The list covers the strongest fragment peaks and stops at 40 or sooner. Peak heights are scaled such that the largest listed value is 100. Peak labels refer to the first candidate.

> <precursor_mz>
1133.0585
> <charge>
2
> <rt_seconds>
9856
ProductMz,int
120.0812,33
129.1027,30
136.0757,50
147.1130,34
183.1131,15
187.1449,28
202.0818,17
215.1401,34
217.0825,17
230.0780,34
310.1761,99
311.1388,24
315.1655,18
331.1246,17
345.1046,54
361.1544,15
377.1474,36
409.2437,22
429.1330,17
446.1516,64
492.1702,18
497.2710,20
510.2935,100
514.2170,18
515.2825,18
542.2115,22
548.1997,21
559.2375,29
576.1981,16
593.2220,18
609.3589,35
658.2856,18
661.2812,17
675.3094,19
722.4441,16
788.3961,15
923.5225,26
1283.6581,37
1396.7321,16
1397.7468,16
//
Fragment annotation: [(147.1130, "y1 +K"), (310.1761, "y2 +Y"), (409.2437, "y3 +V"), (510.2935, "y4 +T"), (609.3589, "y5 +V"), (722.4441, "y6 +L"), (923.5225, "y8 +SN"), (1283.6581, "y11 +C[Carbamidomethyl]SL"), (1396.7321, "y12 +I"), (215.1401, "b2 +IT"), (559.2375, "b5 +DND"), (129.1027, "y1-H2O"), (542.2115, "b5-NH3"), (187.1449, "a2"), (202.0818, "SN internal"), (217.0825, "TD internal"), (230.0780, "DN internal"), (311.1388, "FY internal"), (315.1655, "LSN internal"), (331.1246, "TDN internal"), (345.1046, "DND internal"), (361.1544, "IC[Carbamidomethyl]S internal"), (377.1474, "NDF internal"), (446.1516, "TDND internal"), (492.1702, "DNDF internal"), (120.0812, "imm. F"), (136.0757, "imm. Y"), (1397.7468, "y12 iso1")]
Top candidate: ITDNDFYIC[Carbamidomethyl]SLSNLVTVYK [high, 99%]
Formula: C102H157N23O33S | Monoisotopic mass: 2264.1035 Da | Mass error: -0.5 ppm | Intensity explained: 82% | Bond coverage: 11 of 18 | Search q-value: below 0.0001 | From protein: Glutamate synthase [NADPH] large chain (gltB, B4EXM7) | Position in protein: 168-186 | Species: Proteus mirabilis | Neutral mass: 2264.102 Da

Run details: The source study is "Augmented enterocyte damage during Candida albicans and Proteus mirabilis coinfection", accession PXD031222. The study's record names Candida albicans and Proteus mirabilis HI4320. Protease: trypsin. Run on Q Exactive HF.